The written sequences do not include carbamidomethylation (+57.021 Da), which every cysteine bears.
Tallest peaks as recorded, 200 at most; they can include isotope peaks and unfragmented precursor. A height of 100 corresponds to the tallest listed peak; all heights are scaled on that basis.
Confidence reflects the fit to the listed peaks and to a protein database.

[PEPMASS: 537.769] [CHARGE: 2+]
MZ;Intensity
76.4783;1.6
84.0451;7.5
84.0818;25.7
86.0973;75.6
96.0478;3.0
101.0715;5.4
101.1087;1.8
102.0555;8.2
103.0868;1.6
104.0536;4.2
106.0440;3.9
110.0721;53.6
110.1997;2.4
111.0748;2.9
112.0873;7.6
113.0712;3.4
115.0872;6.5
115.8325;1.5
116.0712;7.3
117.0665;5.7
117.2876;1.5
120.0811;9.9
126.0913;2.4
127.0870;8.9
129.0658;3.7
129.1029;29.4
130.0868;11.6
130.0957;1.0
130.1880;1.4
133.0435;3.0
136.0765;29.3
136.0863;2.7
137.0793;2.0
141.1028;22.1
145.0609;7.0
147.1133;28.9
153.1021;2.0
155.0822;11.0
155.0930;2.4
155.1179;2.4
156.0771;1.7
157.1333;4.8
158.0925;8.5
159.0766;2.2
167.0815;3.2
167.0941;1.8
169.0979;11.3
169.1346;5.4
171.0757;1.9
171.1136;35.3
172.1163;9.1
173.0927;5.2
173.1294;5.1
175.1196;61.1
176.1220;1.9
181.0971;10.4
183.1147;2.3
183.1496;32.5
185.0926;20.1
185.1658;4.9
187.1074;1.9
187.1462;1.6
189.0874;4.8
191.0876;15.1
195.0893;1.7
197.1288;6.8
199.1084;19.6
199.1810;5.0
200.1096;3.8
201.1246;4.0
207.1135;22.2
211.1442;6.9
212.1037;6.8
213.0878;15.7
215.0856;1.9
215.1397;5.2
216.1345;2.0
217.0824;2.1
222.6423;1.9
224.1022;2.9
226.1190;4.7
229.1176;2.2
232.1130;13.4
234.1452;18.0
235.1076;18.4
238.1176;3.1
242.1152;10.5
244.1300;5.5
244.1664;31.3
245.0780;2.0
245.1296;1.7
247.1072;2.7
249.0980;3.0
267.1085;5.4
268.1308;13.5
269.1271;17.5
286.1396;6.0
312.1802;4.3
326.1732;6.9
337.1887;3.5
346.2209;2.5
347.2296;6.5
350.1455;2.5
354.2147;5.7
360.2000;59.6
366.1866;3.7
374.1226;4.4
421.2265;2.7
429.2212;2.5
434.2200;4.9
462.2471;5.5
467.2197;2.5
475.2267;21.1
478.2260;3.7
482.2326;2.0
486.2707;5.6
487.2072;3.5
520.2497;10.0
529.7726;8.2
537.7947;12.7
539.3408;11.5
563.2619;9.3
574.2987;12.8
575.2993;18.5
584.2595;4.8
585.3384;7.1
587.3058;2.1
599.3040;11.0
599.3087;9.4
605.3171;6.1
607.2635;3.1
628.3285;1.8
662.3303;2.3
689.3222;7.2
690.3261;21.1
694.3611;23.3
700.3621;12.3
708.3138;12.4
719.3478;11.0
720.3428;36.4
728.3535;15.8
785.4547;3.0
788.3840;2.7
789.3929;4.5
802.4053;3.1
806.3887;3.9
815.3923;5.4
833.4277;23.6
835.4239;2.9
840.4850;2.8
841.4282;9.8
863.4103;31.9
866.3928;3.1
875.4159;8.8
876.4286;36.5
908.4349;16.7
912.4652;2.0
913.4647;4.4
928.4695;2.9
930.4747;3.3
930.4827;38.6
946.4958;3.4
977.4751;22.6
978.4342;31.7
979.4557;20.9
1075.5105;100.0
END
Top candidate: SGPLDEEISK
Conf.: confident, 99%
Modified residues: none; Chemical formula: C45H75N11O19; Calculated monoisotopic mass: 1073.5241 Da; Matched intensity: 20%; Backbone bonds with an ion: 7 of 9; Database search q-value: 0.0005; Source protein: Aconitate hydratase (acnA, A0ABY3YWV9); Taxon: Streptomyces rimosus; Observed mass: 1073.523 Da
Peak labels: 147.11 = y_1, 234.15 = y_2, 347.23 = y_3, 605.32 = y_5, 720.34 = y_6, 833.43 = y_7, 930.48 = y_8, 145.06 = b_2, 242.12 = b_3, 129.10 = y_1-H2O, 130.09 = y_1-NH3, 216.13 = y_2-H2O, 587.31 = y_5-H2O, 912.47 = y_8-H2O, 224.10 = b_3-H2O, 337.19 = b_4-H2O, 117.07 = a_2, 84.05 = Imm-E-H2O, 84.08 = Imm-K-NH3, 86.10 = Imm-L/I, 101.11 = Imm-K, 102.06 = Imm-E

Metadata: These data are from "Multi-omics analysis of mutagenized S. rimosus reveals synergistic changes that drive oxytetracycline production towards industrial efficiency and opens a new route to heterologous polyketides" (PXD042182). The sample was sourced from Streptomyces rimosus subsp. rimosus. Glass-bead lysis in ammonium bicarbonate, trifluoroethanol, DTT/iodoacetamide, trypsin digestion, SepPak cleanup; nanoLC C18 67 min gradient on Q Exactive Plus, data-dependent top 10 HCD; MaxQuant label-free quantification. Experimental condition: material: cells. Proteins were cut into peptides with trypsin. Fragment peaks have been charge-reduced to 1+ wherever their charge could be determined.